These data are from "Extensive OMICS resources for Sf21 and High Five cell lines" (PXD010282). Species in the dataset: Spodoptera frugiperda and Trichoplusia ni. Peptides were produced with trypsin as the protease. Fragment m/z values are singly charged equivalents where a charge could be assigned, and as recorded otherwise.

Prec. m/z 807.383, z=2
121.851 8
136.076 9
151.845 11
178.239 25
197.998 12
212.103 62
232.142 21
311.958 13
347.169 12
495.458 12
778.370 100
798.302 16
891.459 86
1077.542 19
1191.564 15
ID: (-17.03)-QDVPNWLTSTAADGR
Match probability: 0.90
Bond coverage: 6 of 14
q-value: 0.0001
Observed mass: 1612.751 Da
Peaks accounted for: 212.103 [internal PN] | 232.142 [y2] | 347.169 [y3] | 778.370 [y8] | 891.459 [y9] | 1077.542 [y10] | 1191.564 [y11]